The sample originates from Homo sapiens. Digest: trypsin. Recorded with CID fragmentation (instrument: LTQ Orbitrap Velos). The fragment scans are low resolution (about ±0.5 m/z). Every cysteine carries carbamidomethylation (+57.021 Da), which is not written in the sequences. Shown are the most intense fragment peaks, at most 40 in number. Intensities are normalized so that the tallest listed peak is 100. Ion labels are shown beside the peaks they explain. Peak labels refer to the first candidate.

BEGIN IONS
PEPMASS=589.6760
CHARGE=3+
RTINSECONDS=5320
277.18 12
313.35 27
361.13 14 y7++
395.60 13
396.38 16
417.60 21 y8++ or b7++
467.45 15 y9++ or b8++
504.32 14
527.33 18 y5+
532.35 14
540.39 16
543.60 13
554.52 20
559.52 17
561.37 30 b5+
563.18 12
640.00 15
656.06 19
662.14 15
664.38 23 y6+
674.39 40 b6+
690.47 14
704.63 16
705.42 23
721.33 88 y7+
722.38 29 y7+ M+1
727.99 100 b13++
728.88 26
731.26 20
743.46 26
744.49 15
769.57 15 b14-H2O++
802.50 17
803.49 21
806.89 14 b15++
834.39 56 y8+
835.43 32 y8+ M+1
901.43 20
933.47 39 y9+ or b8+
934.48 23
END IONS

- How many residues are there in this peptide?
  Residue count: 16.

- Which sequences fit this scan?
    LR[Label:13C(6)15N(4)]APIICVLGHVDTGK[Label:13C(6)15N(2)] [99%]

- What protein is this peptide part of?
  Eukaryotic translation initiation factor 5B (EIF5B, O60841), residues 629 to 644.

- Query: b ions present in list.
  b5, b6, b13 and b15.

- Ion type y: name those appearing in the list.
  y5, y6, y7 and y8.

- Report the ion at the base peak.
  The signal at m/z 727.99 corresponds to b13++, namely the first 13 residues (LRAPIICVLGHVD), charge 2+.